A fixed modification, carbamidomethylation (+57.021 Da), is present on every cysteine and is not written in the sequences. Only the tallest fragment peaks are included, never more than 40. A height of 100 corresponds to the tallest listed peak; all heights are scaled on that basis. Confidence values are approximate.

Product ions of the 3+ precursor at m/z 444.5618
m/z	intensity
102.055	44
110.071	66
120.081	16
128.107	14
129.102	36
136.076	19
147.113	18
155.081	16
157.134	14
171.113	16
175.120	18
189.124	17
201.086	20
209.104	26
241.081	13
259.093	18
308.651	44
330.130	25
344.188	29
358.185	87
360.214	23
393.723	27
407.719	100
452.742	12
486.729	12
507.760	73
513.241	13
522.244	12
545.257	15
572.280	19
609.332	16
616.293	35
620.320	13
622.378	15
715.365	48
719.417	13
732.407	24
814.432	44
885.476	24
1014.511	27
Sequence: AHQAHAVVAEEVA (secure)
PTMs: none
Molecular formula: C57H90N18O19
Monoisotopic mass: 1330.6630 Da
Share of listed intensity explained: 68%
Bond coverage: 8 of 12
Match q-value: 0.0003
Measured neutral mass: 1330.664 Da
Peptide ends: one end was not made by the enzyme
Marked peaks:
ion	m/z
immonium E	102.055
immonium H	110.071
y2-H2O	171.113
y2	189.124
int. AE	201.086
b2	209.104
int. EE-H2O	241.081
int. EE	259.093
b6^2	308.651
int. AEE	330.130
b7^2	358.185
b8^2	407.719
b10^2	507.760
b5	545.257
b11^2	572.280
b6	616.293
b7	715.365
b8	814.432
b9	885.476
b10	1014.511

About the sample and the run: The sample: run type: standard; material: synthetic tryptic peptide pool. Peptides were fragmented with HCD and the spectra were recorded on Orbitrap Fusion ETD. These are synthetic peptides, not a digest.